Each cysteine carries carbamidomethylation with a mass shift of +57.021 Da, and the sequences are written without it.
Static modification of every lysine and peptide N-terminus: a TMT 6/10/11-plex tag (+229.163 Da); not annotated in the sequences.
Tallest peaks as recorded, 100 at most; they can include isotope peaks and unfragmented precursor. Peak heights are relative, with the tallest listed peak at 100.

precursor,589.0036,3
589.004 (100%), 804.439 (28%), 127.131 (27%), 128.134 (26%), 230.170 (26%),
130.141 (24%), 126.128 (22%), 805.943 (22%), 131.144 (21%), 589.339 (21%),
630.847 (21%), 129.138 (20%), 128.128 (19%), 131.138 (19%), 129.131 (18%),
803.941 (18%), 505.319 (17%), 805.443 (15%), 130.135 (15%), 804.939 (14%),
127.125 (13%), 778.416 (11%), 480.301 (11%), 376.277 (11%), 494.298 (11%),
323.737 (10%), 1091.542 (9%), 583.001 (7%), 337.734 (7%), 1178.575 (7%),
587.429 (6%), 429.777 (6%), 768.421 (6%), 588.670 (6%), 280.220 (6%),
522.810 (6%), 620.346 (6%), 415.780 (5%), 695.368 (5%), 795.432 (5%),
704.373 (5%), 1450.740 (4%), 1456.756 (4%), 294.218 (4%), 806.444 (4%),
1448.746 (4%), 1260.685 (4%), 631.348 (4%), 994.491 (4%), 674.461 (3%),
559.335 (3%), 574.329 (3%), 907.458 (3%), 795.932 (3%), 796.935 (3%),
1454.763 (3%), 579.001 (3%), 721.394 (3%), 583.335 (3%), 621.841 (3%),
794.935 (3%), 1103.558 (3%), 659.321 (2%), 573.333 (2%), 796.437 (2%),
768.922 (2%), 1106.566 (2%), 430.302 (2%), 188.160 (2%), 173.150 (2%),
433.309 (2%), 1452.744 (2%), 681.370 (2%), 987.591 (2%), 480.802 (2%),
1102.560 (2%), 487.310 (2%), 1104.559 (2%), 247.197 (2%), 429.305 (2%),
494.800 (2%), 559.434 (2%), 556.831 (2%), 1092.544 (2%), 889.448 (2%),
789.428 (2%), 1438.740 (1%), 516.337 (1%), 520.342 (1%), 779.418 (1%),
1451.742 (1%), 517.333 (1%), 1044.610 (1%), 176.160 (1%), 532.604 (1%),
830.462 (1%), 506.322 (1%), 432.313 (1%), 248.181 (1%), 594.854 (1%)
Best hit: KSPSEGTDEK, 99%
Mods: only the fixed ones | Molecular formula: C67[13C]12H132N15[15N]3O26 | Monoisotopic mass: 1763.9874 Da | Error: +0.9 ppm | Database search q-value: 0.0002
Interpreted peaks:
  589.004 precursor^3+
  127.131 reporter ion
  128.134 reporter ion
  230.170 intact tag
  130.141 reporter ion
  126.128 reporter ion
  131.144 reporter ion
  589.339 precursor^3+ M+1
  630.847 b8^2+
  129.138 reporter ion
  128.128 reporter ion
  131.138 reporter ion
  129.131 reporter ion
  505.319 y2
  130.135 reporter ion
  127.125 reporter ion
  778.416 y5
  376.277 y1
  494.298 b5^2+
  1091.542 y8
  583.001 precursor-H2O^3+
  337.734 b2^2+
  1178.575 y9
  429.777 b4^2+
  522.810 b6^2+
  620.346 y3
  695.368 b9^2+
  704.373 y4-NH3
  294.218 b1^2+
  1260.685 b8
  631.348 b8^2+ M+1
  994.491 y7
  674.461 b2
  907.458 y6
  721.394 y4
  583.335 precursor-H2O^3+ M+1
  621.841 b8-H2O^2+
  573.333 b7^2+
  987.591 b5
  487.310 y2-H2O
  494.800 b5^2+ M+1
  559.434 a1
  1092.544 y8 M+1
  889.448 y6-H2O
  779.418 y5 M+1
  1044.610 b6
  506.322 y2 M+1

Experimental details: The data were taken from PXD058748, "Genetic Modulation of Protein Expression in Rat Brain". The sample was obtained from Rattus norvegicus. Enzyme: trypsin. Setup: Orbitrap Fusion, HCD.